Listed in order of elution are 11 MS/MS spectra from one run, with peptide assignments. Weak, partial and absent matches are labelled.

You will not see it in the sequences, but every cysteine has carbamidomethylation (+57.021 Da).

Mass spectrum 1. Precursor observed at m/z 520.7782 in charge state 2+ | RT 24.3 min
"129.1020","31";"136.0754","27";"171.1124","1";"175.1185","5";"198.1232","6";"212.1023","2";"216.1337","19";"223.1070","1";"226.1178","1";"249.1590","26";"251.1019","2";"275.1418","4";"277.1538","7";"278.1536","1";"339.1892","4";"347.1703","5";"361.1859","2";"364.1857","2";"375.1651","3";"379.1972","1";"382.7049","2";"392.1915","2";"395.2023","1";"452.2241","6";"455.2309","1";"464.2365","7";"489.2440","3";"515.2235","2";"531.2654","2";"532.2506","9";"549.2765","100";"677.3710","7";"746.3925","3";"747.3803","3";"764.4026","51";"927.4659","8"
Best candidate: IYSKPGGYR (confidence 0.99)
Theoretical neutral mass: 1039.5451 Da; Bonds covered: 7 of 8; Observed mass: 1039.542 Da; Residues the ladder does not order: G7-Y8
Ions assigned:
ion	m/z
y5	549.2765
y7	764.4026
Imm-Y	136.0754
a2	249.1590
internal SK	216.1337
y5-17	532.2506
y8	927.4659
y6	677.3710
b2	277.1538
y8(2+)	464.2365
internal SK-18	198.1232
y4	452.2241
y1	175.1185
y6(2+)	339.1892
y5(2+)	275.1418
internal PGGY	375.1651
y7-17	747.3803
y7-18	746.3925
internal YS	251.1019
b3	364.1857
internal PGG	212.1023
internal YSK-18	361.1859
y7(2+)	382.7049
internal YSK	379.1972
internal YS-28	223.1070
y8-18(2+)	455.2309
y3	395.2023

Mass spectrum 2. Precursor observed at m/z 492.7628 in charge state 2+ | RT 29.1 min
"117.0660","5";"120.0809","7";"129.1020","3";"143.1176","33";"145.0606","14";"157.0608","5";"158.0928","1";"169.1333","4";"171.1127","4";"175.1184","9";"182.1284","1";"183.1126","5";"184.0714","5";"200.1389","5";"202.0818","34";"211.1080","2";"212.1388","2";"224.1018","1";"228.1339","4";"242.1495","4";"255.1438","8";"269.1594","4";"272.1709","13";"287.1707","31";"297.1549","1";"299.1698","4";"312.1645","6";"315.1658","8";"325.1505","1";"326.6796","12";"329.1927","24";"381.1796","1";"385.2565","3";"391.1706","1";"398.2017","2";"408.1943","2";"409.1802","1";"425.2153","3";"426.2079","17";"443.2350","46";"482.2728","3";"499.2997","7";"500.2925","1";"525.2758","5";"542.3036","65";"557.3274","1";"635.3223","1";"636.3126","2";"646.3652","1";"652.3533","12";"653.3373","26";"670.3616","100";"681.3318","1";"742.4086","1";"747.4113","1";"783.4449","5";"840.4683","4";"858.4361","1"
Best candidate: SGGIQVNGPR (confidence 0.99)
Theoretical neutral mass: 983.5148 Da; Bonds covered: 7 of 9; Observed mass: 983.511 Da; Residues the ladder does not order: S1-G2, Q5-V6
Ions assigned:
ion	m/z
y6	670.3616
y4	443.2350
b3	202.0818
internal GI-28	143.1176
a4	287.1707
y6-17	653.3373
y3	329.1927
y4-17	426.2079
b2	145.0606
y2	272.1709
y1	175.1184
y2-17	255.1438
b4	315.1658
y3-17	312.1645
b3-18	184.0714
internal QV-28	200.1389
y7	783.4449
a2	117.0660
internal QV	228.1339
y8	840.4683
internal IQ	242.1495
internal GIQ	299.1698
internal GI	171.1127
b5-18	425.2153
b4-18	297.1549
y1-17	158.0928

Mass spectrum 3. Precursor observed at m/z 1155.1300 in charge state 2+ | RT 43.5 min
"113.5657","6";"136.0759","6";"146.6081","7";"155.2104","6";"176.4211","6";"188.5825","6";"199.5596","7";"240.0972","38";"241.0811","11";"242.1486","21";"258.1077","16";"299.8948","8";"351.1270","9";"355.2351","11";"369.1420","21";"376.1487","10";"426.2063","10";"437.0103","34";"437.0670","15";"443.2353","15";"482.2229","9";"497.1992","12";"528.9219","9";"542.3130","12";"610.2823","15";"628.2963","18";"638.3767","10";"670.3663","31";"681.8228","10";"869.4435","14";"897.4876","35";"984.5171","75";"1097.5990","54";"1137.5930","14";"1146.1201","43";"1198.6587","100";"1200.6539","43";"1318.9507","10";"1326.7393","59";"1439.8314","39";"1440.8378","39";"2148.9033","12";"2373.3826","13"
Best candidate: (+42.01)-YIFSNSKTKTLSGGIKVNGPR (confidence 0.60)
Observed mass: 2308.245 Da
Ions assigned:
ion	m/z
prec-18(2+)	1146.1201
y4	443.2353
y5	542.3130
y4-17	426.2063
Imm-Y	136.0759

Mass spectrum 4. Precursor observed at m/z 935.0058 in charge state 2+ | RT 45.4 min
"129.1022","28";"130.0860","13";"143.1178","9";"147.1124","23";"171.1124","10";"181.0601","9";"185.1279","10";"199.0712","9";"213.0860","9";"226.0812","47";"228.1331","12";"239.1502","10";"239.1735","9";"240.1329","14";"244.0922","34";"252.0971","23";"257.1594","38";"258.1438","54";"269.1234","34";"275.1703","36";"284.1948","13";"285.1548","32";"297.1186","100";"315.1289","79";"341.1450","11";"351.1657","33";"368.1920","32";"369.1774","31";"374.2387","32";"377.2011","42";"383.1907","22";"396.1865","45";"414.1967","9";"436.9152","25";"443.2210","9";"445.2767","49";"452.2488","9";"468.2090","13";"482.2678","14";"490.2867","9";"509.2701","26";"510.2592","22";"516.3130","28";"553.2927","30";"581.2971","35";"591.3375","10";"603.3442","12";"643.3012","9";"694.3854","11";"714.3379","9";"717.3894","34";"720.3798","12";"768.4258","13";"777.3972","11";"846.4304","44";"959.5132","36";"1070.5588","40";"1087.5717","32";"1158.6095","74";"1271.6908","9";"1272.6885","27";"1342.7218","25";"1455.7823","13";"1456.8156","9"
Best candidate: ENAVLALAQIENSAAVQK (confidence 0.99)
Theoretical neutral mass: 1868.0003 Da; Bonds covered: 16 of 17; Observed mass: 1867.997 Da; Residues the ladder does not order: E1-N2
Ions assigned:
ion	m/z
b3-18	297.1186
b3	315.1289
y11	1158.6095
y2-17	258.1438
y4	445.2767
b2-18	226.0812
b4-18	396.1865
y8	846.4304
y2-18	257.1594
y2	275.1703
y9	959.5132
b6-17	581.2971
y7	717.3894
b2	244.0922
y10	1087.5717
internal NAV	285.1548
y3	374.2387
y5	516.3130
y1-18	129.1022
b5-18	509.2701
y13	1342.7218
y1	147.1124
b5-17	510.2592
y1-17	130.0860
internal AVL	284.1948
internal VQ	228.1331
y6	603.3442
internal AV	171.1124
internal LA	185.1279
y12	1271.6908
b4	414.1967
internal AV-28	143.1178

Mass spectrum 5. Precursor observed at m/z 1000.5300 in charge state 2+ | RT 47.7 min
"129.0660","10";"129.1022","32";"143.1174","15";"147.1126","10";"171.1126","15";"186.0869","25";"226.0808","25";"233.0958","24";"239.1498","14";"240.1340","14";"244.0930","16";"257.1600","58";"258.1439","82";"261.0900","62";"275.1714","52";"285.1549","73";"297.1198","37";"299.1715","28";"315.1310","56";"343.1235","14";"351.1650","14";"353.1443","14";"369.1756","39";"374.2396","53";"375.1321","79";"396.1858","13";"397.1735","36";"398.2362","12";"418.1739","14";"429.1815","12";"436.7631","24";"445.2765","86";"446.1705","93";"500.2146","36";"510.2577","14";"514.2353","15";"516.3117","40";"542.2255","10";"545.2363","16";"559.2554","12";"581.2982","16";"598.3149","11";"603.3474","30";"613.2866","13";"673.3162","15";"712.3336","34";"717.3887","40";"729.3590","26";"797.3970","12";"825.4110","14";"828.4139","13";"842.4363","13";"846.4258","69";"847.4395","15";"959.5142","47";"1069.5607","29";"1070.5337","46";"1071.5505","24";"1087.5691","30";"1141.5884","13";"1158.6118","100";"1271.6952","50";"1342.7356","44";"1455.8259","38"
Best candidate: MENAVLALAQIENSAAVQK (confidence 0.99)
Theoretical neutral mass: 1999.0408 Da; Bonds covered: 17 of 18; Observed mass: 1999.045 Da; Residues the ladder does not order: M1-E2
Ions assigned:
ion	m/z
y11	1158.6118
b4	446.1705
y4	445.2765
y2-17	258.1439
b3	375.1321
internal NAV	285.1549
y8	846.4258
b2	261.0900
y2-18	257.1600
internal ENA	315.1310
y3	374.2396
y2	275.1714
y12	1271.6952
y9	959.5142
y13	1342.7356
y5	516.3117
y7	717.3887
y14	1455.8259
internal ENA-18	297.1198
b7-17	712.3336
y1-18	129.1022
y10	1087.5691
y6	603.3474
y10-18	1069.5607
internal AVQ	299.1715
b7	729.3590
internal NA	186.0869
internal EN-18	226.0808
a2	233.0958
internal EN	244.0930
b5	545.2363
internal AV	171.1126
internal AV-28	143.1174
b8-17	825.4110
a4	418.1739
y8-18	828.4139
y11-17	1141.5884
b8	842.4363
internal NAVL	398.2362
y1	147.1126

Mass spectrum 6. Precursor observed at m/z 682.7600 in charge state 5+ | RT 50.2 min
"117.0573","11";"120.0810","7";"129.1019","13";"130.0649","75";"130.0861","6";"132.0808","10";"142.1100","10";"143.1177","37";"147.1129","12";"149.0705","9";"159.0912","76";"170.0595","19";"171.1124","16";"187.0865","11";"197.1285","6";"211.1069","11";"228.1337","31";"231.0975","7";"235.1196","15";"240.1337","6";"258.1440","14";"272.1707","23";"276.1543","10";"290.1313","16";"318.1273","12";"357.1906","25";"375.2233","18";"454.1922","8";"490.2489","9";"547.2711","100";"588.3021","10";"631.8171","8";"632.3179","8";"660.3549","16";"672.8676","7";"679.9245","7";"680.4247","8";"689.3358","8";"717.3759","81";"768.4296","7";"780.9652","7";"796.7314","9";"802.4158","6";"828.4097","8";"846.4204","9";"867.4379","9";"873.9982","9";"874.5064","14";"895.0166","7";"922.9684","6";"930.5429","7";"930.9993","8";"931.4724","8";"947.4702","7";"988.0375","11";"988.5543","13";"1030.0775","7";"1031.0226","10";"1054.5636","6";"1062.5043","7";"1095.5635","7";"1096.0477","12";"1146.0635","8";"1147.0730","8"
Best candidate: (+42.01)-IWMWCVPHPKKPGHILVLLDTEGLGDVEK (confidence 0.90)
Theoretical neutral mass: 3408.7727 Da; Bonds covered: 12 of 28; Observed mass: 3408.764 Da; Residues the ladder does not order: I1-K10, K11-L18
Ions assigned:
ion	m/z
y5	547.2711
y7	717.3759
Imm-W	159.0912
internal GLG	228.1337
y3	375.2233
y6	660.3549
y2-18	258.1440
y1-18	129.1019
y1	147.1129
y2	276.1543
y11(2+)	588.3021
y4	490.2489
y8	846.4204
b10(2+)	689.3358
y8-18	828.4097
y10	1062.5043
y9	947.4702
y1-17	130.0861

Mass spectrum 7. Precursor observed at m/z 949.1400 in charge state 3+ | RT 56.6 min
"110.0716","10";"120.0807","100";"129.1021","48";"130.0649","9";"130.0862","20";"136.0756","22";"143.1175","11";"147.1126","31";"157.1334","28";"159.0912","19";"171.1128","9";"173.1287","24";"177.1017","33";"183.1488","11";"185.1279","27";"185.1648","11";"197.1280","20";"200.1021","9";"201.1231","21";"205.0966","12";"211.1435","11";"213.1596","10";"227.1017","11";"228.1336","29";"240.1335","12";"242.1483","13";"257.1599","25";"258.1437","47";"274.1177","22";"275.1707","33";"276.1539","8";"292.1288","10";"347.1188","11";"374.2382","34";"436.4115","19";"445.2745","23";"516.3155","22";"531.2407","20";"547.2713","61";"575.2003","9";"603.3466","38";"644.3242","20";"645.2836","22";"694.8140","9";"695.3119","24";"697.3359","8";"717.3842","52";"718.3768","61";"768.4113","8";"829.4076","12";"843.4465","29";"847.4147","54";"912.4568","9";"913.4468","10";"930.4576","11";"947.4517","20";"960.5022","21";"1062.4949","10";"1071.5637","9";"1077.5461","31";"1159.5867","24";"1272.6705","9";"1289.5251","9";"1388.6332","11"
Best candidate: ISSGDLPCM(+15.99)ENAVLALAQIENSAAVQK (confidence 0.90)
Theoretical neutral mass: 2844.3997 Da; Bonds covered: 8 of 26; Observed mass: 2844.398 Da; Residues the ladder does not order: I1-S2, S3-E20
Ions assigned:
ion	m/z
y7	717.3842
y1-18	129.1021
y2-17	258.1437
y6	603.3466
y3	374.2382
y2	275.1707
y1	147.1126
y2-18	257.1599
a2	173.1287
y4	445.2745
y5	516.3155
b2	201.1231
y1-17	130.0862
internal AAV	242.1483
y8-17	829.4076
internal SSGD	347.1188

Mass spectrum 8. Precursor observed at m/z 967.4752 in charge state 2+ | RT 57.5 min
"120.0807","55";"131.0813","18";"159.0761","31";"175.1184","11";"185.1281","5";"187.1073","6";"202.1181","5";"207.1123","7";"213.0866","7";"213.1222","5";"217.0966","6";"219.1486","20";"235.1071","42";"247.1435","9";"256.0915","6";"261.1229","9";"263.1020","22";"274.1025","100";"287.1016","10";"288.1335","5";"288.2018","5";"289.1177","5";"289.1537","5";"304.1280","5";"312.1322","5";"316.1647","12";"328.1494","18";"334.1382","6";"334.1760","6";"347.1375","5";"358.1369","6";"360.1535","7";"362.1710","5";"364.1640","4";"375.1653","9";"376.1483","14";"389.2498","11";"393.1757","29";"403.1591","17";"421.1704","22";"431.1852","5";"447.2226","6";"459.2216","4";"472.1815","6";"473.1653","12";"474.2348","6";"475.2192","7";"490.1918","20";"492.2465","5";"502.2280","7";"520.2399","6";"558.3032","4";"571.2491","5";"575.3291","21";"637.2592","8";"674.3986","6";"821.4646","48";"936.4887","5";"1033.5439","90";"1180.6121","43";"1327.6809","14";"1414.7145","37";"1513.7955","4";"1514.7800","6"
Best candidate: SADFVSFFPDFVWTLR (confidence 0.99)
Theoretical neutral mass: 1932.9410 Da; Bonds covered: 14 of 15; Observed mass: 1932.936 Da; Residues the ladder does not order: S1-A2
Ions assigned:
ion	m/z
b3	274.1025
y8	1033.5439
Imm-F	120.0807
y6	821.4646
y9	1180.6121
internal SF	235.1071
y11	1414.7145
b2	159.0761
a4	393.1757
internal DF	263.1020
b4	421.1704
y4	575.3291
internal FV-28	219.1486
a2	131.0813
b4-18	403.1591
y10	1327.6809
internal FVS-18	316.1647
y1	175.1184
y3	389.2498
internal FV	247.1435
b5-18	502.2280
internal FPD	360.1535
internal SF-28	207.1123
internal PD	213.0866
internal FVS	334.1760
y5	674.3986
b5	520.2399
internal ADF	334.1382
b3-18	256.0915
internal SF-18	217.0966
internal VS	187.1073
a5	492.2465
internal DFV	362.1710
y7	936.4887
internal WT	288.1335
y2	288.2018
internal PDFV	459.2216
y4-17	558.3032

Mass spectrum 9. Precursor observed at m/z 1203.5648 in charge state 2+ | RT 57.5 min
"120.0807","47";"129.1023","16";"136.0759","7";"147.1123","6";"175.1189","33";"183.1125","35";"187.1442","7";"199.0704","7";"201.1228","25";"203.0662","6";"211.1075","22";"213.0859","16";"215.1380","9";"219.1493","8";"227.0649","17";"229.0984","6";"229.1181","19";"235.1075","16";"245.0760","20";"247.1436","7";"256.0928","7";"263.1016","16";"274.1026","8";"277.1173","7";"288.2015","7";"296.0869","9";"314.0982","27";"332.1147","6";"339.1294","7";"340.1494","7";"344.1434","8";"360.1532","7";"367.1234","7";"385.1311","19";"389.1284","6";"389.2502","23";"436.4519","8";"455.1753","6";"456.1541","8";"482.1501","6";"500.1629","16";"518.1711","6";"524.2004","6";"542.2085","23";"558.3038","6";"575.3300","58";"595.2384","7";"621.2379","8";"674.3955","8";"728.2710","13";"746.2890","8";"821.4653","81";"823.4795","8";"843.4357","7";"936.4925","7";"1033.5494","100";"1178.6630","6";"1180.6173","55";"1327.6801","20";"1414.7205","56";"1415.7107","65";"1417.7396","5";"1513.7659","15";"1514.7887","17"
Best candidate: EVEDSADFVSFFPDFVWTLR (confidence 0.99)
Theoretical neutral mass: 2405.1216 Da; Bonds covered: 14 of 19; Observed mass: 2405.115 Da; Residues the ladder does not order: E1-V2, E3-D7
Ions assigned:
ion	m/z
y8	1033.5494
y6	821.4653
y4	575.3300
y11	1414.7205
y9	1180.6173
Imm-F	120.0807
y1	175.1189
a2	201.1228
b5-18	542.2085
y3	389.2502
b2-18	211.1075
y10	1327.6801
internal ED	245.0760
b2	229.1181
internal ED-18	227.0649
internal PD	213.0859
internal SF	235.1075
internal DF	263.1016
y12	1513.7659
b7-18	728.2710
internal TL	215.1380
b7	746.2890
internal DSA	274.1026
internal VED	344.1434
internal FV-28	219.1493
y5	674.3955
y2	288.2015
internal TL-28	187.1442
internal FV	247.1436
internal FPD	360.1532
internal DSA-18	256.0928
b3-18	340.1494
y7	936.4925
internal DSAD	389.1284
b4-18	455.1753
internal DS	203.0662
y4-17	558.3038

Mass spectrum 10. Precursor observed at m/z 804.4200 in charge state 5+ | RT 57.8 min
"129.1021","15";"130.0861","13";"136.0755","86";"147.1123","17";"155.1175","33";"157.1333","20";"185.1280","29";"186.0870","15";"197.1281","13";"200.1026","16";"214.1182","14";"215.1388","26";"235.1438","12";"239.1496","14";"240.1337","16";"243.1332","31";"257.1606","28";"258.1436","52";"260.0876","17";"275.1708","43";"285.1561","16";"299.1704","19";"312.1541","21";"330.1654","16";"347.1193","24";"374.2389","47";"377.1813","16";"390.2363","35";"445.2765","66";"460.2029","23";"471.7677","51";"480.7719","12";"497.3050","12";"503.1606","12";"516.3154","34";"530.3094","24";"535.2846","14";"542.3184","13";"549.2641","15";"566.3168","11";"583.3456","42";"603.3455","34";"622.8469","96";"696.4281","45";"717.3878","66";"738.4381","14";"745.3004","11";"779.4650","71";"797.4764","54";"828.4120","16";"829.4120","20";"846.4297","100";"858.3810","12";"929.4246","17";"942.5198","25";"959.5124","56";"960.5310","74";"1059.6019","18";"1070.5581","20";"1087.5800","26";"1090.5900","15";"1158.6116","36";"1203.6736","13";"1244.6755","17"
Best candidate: ESLVLTYINAISRGDLPCM(+15.99)ENAVLALAQIENSAAVQK (confidence 0.90)
Theoretical neutral mass: 4017.0551 Da; Bonds covered: 13 of 36; Observed mass: 4017.064 Da; Residues the ladder does not order: E1-L3, V4-L5, T6-L26
Ions assigned:
ion	m/z
y8	846.4297
Imm-Y	136.0755
y4	445.2765
y7	717.3878
y9	959.5124
y2-17	258.1436
y3	374.2389
y2	275.1708
y11	1158.6116
y6	603.3455
y5	516.3154
internal IE	243.1332
internal AI	185.1280
y2-18	257.1606
y10	1087.5800
internal LT	215.1388
b3-18	312.1541
internal AI-28	157.1333
internal INA	299.1704
y1	147.1123
y8-18	828.4120
internal NAV	285.1561
internal AQ	200.1026
b3	330.1654
internal NA	186.0870
y1-18	129.1021
y10-18(2+)	535.2846
y1-17	130.0861
b5	542.3184
internal LT-18	197.1281

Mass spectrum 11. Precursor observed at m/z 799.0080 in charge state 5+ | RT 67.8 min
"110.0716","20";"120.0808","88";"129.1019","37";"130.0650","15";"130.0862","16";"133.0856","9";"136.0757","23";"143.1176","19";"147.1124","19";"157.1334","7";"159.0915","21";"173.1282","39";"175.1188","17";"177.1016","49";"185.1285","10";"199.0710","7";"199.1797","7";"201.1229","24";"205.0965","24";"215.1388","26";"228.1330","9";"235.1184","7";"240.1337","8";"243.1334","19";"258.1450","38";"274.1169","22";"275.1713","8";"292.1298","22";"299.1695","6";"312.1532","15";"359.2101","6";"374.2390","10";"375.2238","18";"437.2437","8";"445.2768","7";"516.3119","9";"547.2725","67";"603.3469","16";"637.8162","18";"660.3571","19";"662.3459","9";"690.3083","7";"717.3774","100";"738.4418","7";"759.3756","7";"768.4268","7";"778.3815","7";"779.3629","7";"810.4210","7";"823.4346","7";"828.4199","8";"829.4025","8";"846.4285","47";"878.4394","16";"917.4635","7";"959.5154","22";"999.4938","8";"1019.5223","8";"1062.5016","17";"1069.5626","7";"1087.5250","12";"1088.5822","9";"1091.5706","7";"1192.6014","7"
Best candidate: (+42.01)-SHTKGIWIWCVPHPNWPNHTLVLLDTEGLGDVEK (confidence 0.60)
Observed mass: 3990.004 Da
Ions assigned:
ion	m/z
y7	717.3774
y5	547.2725
y8	846.4285
y2-18	258.1450
y1-18	129.1019
Imm-W	159.0915
Imm-H	110.0716
y1	147.1124
y6	660.3571
y3	375.2238
y10	1062.5016
y1-17	130.0862
internal GLG	228.1330

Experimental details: Derived from Homo sapiens. These are HCD spectra.